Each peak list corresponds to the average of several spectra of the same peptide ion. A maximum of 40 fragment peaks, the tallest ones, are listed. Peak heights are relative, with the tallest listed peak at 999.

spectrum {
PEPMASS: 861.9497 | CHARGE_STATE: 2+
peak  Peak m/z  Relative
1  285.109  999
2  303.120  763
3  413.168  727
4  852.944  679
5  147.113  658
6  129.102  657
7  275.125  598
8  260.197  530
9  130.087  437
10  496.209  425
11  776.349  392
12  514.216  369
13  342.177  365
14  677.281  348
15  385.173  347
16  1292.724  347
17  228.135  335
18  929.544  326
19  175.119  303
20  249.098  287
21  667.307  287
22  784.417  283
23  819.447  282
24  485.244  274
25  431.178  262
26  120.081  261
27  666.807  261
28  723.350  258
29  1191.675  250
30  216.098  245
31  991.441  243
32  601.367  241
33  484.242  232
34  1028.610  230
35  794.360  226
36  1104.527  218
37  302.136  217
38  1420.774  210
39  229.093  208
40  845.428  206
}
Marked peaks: 285.109 is b2-H2O, 303.120 is b2, 413.168 is b3-H2O, 852.944 is p-H2O^2, 147.113 is y1, 129.102 is y1-H2O, 275.125 is a2, 260.197 is y2, 130.087 is y1-NH3, 776.349 is b6-H2O, 514.216 is b4-H2O, 342.177 is internal-NLN, 677.281 is b5-H2O, 1292.724 is y11, 228.135 is internal-NL, 929.544 is y8, 667.307 is b11-NH3^2, 431.178 is b3, 666.807 is b11-H2O^2, 723.350 is b12-H2O^2, 1191.675 is y10, 216.098 is internal-TN, 991.441 is b8-H2O, 601.367 is y5, 1028.610 is y9, 794.360 is b6, 1104.527 is b9-H2O, 1420.774 is y12, 229.093 is internal-NN
Best candidate: (fo)-HHQTYVTNLNNLIK
Reliability: near certain, 99%
Mods: formylation on the N-terminus
Intensity explained: 79%
Backbone bonds with an ion: 8 of 13
Protein match: Superoxide dismutase [Fe] (sodB, P0AGD3)
Order taken from the database: H1-H2, T7-L9, N10-L12

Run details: Sample origin: Escherichia coli. MS/MS fragmentation: HCD.